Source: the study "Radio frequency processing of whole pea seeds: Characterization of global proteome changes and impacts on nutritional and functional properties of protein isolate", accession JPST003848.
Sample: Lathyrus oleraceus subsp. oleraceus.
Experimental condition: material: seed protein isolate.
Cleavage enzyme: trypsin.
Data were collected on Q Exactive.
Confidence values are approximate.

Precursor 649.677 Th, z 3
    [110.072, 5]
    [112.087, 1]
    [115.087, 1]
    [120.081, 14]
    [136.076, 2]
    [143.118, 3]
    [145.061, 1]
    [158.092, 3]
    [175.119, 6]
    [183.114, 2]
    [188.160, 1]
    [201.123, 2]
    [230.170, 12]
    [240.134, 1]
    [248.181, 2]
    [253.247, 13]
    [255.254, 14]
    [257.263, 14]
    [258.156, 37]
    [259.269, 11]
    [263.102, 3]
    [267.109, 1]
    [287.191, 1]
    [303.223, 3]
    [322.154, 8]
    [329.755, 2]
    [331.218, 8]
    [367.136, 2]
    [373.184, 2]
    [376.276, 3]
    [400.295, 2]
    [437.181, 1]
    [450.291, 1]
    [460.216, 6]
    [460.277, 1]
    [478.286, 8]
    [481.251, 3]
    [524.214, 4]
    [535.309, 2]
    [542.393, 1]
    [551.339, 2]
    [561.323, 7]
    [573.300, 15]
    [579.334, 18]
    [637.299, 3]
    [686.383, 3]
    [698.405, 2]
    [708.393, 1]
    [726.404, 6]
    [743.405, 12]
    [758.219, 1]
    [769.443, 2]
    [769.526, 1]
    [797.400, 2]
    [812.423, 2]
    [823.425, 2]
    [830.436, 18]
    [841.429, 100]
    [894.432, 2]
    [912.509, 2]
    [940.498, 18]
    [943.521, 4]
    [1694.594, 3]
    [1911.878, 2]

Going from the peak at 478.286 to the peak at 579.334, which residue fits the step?
Observed difference: 101.048. Matching residue: threonine (T). Residue mass: 101.048.

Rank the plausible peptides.
(tmt)-TFTFDVISGILSDM(ox)R, very strong, 99%

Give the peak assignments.
175.119 [y1] | 322.154 [y2] | 437.181 [y3] | 524.214 [y4] | 637.299 [y5] | 894.432 [y8] | 331.218 [b1] | 478.286 [b2] | 579.334 [b3] | 726.404 [b4] | 841.429 [b5] | 940.498 [b6] | 158.092 [y1-NH3] | 258.156 [y2-CH4SO] | 373.184 [y3-CH4SO] | 460.216 [y4-CH4SO] | 573.300 [y5-CH4SO] | 686.383 [y6-CH4SO] | 743.405 [y7-CH4SO] | 830.436 [y8-CH4SO] | 943.521 [y9-CH4SO] | 460.277 [b2-H2O] | 561.323 [b3-H2O] | 708.393 [b4-H2O] | 823.425 [b5-H2O] | 303.223 [a1] | 450.291 [a2] | 551.339 [a3] | 698.405 [a4] | 912.509 [a6] | 145.061 [SG internal] | 183.114 [IS-H2O internal] | 201.123 [IS internal] | 263.102 [FD internal] | 112.087 [immonium R-NH3] | 120.081 [immonium F] | 230.170 [tag ion]

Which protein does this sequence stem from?
Beta-hexosaminidase (KIW84_035628, A0A9D5B6X5, Pisum sativum), residues 314 to 328.

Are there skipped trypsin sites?
The peptide contains none.

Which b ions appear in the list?
b1, b2, b3, b4, b5 and b6.

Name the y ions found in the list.
y1, y2, y3, y4, y5 and y8.